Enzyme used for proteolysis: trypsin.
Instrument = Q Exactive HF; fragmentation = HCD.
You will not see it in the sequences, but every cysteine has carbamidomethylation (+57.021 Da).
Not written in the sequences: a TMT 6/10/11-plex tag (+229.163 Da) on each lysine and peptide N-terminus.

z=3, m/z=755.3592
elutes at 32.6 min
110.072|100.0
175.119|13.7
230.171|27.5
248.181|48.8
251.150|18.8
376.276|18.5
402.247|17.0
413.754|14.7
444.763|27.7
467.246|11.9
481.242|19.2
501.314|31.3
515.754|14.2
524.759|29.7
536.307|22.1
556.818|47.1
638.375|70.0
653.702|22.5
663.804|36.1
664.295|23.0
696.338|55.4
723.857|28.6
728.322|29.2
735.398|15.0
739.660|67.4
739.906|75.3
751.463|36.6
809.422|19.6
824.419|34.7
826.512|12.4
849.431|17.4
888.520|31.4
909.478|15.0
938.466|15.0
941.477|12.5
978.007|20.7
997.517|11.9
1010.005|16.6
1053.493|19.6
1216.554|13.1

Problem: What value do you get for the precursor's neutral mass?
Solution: 2263.056 Da = 3 × (m/z − 1.00728).

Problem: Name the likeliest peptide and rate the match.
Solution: {"LYTGCHSYDEICCK": 0.99}

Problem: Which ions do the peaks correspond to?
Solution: {"110.072": "imm. H", "230.171": "cleaved tag", "376.276": "y1+", "481.242": "b6++", "515.754": "b7-H2O++", "524.759": "b7++", "536.307": "y2+", "663.804": "b9++", "696.338": "y3+", "728.322": "b10++", "809.422": "y4+", "824.419": "b5+", "938.466": "y5+", "1053.493": "y6+", "1216.554": "y7+"}

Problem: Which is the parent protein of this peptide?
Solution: NPR2-like, GATOR1 complex subunit (Nprl2, A0A8I5Y165), residues 368 to 381.